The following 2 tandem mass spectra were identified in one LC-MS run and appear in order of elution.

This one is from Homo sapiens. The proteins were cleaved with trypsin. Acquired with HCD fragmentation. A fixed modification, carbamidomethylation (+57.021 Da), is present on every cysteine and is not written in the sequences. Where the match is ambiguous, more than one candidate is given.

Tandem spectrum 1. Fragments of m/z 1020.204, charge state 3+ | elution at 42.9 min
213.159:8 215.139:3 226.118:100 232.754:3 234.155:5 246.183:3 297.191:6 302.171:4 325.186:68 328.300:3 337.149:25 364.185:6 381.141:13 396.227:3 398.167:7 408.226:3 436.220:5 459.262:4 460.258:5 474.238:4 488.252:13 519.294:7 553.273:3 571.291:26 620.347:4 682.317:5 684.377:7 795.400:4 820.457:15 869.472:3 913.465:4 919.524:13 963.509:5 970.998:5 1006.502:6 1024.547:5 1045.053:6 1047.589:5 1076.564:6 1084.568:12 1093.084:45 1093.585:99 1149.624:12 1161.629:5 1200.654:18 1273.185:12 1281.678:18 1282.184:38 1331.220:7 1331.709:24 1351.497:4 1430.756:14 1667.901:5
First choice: (+43.01)-EPQVYTLPPSRDELTKNQVSLTCLVK
Chance of being right: 0.90
Mods: carbamylation on the N-terminus
Measured neutral mass: 3057.590 Da
Residues whose order the peaks leave open: E1-Q3, Y5-T6, P8-K16, S20-L21, C23-L24, V25-K26
What each peak is:
213.159 8 ?
215.139 3 ?
226.118 100 ?
232.754 3 ?
234.155 5 ?
246.183 3 y_2+
297.191 6 ?
302.171 4 SLT internal
325.186 68 PQV internal
328.300 3 ?
337.149 25 ?
364.185 6 VYT internal
381.141 13 b_3-NH3+
396.227 3 ?
398.167 7 b_3+
408.226 3 ?
436.220 5 ?
459.262 4 ?
460.258 5 ?
474.238 4 TCLV internal
488.252 13 PQVY internal
519.294 7 y_4+
553.273 3 PPSRD internal
571.291 26 ?
620.347 4 y_5+
682.317 5 PPSRDE internal
684.377 7 ?
795.400 4 ?
820.457 15 y_7+
869.472 3 ?
913.465 4 ?
919.524 13 y_8+
963.509 5 ?
970.998 5 ?
1006.502 6 b_17++
1024.547 5 ?
1045.053 6 ?
1047.589 5 y_9+
1076.564 6 ?
1084.568 12 y_19-NH3++
1093.084 45 y_19++
1093.585 99 y_19++ isotope
1149.624 12 y_20++
1161.629 5 y_10+
1200.654 18 ?
1273.185 12 y_22-NH3++
1281.678 18 y_22++
1282.184 38 y_22++ isotope
1331.220 7 y_23++
1331.709 24 ?
1351.497 4 ?
1430.756 14 ?
1667.901 5 ?

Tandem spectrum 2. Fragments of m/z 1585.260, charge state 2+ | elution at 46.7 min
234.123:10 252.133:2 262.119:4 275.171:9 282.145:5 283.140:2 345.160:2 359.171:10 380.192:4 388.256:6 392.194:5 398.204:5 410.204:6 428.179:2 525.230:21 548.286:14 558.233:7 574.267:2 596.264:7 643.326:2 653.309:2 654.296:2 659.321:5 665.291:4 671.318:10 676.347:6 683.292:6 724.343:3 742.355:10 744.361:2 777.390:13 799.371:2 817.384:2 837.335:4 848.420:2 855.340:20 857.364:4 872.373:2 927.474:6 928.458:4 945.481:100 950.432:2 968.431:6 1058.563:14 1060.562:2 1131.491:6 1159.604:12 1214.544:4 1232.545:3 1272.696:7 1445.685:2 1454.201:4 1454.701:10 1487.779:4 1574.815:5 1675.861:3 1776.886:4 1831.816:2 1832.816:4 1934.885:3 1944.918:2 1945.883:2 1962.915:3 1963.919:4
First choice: NFPPSQDASGDLYTTSSQLTLPATQCLAGK at M+1
Chance of being right: 0.90
Mods: only the fixed ones
Species: Homo sapiens
Measured neutral mass: 3168.505 Da (M+1 peak)
Residues whose order the peaks leave open: N1-F2, P4-Q6, D7-A8, S9-Y13, S17-Q18, A28-K30
What each peak is:
234.123 10 a_2+
252.133 2 ?
262.119 4 b_2+
275.171 9 y_3+
282.145 5 PPS internal
283.140 2 ?
345.160 2 CLA internal
359.171 10 b_3+
380.192 4 ?
388.256 6 y_4+
392.194 5 ?
398.204 5 PATQ internal
410.204 6 PPSQ internal
428.179 2 PSQD internal
525.230 21 PPSQD internal
548.286 14 y_5+
558.233 7 PATQC internal
574.267 2 ?
596.264 7 PPSQDA internal
643.326 2 ?
653.309 2 b_6-H2O+
654.296 2 b_6-NH3+
659.321 5 y_6-NH3+
665.291 4 ?
671.318 10 b_6+
676.347 6 y_6+
683.292 6 ?
724.343 3 ?
742.355 10 ?
744.361 2 ?
777.390 13 y_7+
799.371 2 ?
817.384 2 ?
837.335 4 ?
848.420 2 y_8+
855.340 20 ?
857.364 4 b_8+
872.373 2 ?
927.474 6 y_9-H2O+
928.458 4 y_9-NH3+
945.481 100 y_9+
950.432 2 ?
968.431 6 ?
1058.563 14 y_10+
1060.562 2 ?
1131.491 6 ?
1159.604 12 y_11+
1214.544 4 ?
1232.545 3 ?
1272.696 7 y_12+
1445.685 2 y_28-NH3++
1454.201 4 y_28++
1454.701 10 y_28++ isotope
1487.779 4 y_14+
1574.815 5 y_15+
1675.861 3 y_16+
1776.886 4 y_17+
1831.816 2 ?
1832.816 4 ?
1934.885 3 ?
1944.918 2 ?
1945.883 2 ?
1962.915 3 ?
1963.919 4 ?